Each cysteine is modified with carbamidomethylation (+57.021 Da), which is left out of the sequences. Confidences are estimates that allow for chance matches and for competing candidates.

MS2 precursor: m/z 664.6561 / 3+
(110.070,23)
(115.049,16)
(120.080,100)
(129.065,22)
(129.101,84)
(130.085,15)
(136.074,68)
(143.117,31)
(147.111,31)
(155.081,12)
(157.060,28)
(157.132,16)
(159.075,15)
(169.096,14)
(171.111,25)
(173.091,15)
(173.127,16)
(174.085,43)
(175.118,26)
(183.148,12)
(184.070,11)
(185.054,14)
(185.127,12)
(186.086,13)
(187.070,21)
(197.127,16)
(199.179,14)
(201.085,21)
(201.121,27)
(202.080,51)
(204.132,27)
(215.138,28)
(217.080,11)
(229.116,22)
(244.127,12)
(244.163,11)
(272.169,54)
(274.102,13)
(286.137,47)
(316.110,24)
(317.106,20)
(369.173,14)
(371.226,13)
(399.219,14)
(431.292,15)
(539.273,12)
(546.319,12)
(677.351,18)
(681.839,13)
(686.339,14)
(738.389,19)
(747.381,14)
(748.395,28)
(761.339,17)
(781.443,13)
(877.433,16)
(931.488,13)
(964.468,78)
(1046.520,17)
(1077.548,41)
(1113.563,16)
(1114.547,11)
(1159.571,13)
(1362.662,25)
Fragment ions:
147.111	y1 +K
204.132	y2 +G
431.292	y4 +KV
546.319	y5 +D
677.351	y6 +M
748.395	y7 +A
877.433	y8 +E
964.468	y9 +S
1077.548	y10 +I
539.273	y10^2+
681.839	y13^2+ +GDI
738.389	y14^2+ +I
202.080	b2 +NS
317.106	b3 +D
129.101	y1-18
130.085	y1-17
184.070	b2-18
185.054	b2-17
174.085	a2
274.102	internal SDA
286.137	internal IGD
316.110	internal DAE
399.219	internal IGDI
Matches:
  NSDAEIGDIISEAMDKVGK (confidence 99%)
Mods: none; Theoretical neutral mass: 1990.9517 Da; Intensity explained: 42%; Cleavages seen: 13 of 18; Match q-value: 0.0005; Observed mass: 1990.946 Da; Cleavage: one end was not made by the enzyme; Order taken from the database: N1-S2, A4-E5, G7-I9, K16-V17

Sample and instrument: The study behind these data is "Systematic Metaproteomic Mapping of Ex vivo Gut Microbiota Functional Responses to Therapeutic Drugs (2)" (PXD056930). Conditions of this sample: organism: human gut metagenome; material: feces (ex vivo cultured gut microbiota). Digest: trypsin. Spectra from Orbitrap Exploris 480, fragmentation method HCD.